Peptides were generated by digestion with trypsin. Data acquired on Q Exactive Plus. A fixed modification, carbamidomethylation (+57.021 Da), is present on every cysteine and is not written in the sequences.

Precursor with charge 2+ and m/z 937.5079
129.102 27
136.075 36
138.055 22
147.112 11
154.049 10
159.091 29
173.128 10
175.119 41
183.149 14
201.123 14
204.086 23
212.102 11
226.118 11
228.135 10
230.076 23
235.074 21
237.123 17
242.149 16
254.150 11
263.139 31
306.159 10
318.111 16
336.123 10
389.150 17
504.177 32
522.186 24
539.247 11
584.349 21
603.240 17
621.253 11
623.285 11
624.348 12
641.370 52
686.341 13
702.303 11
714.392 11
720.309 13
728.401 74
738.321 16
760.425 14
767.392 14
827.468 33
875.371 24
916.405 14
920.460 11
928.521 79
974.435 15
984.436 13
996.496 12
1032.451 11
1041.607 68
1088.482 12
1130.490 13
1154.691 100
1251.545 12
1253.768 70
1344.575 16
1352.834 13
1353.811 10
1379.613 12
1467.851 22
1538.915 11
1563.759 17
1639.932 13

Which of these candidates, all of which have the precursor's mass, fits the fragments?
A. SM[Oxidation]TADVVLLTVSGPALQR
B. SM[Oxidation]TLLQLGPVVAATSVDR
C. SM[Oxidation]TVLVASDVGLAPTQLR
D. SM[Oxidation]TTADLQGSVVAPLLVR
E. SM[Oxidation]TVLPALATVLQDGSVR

A = SM[Oxidation]TADVVLLTVSGPALQR. Counting the matched b and y ions gives 18 for A, 5 for B, 5 for C, 5 for D and 5 for E.

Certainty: confident, 99%
Explained peaks:
mz,ion
173.128,internal TV-CO
175.119,y1
201.123,internal TV
226.118,internal GPA
235.074,b2
242.149,internal LQ
318.111,b3-H2O
336.123,b3
389.150,b4-H2O
504.177,b5-H2O
522.186,b5
584.349,y5
603.240,b6-H2O
621.253,b6
624.348,y6-NH3
641.370,y6
702.303,b7-H2O
720.309,b7
728.401,y7
827.468,y8
928.521,y9
1041.607,y10
1154.691,y11
1253.768,y12
1352.834,y13
1467.851,y14
1538.915,y15
1639.932,y16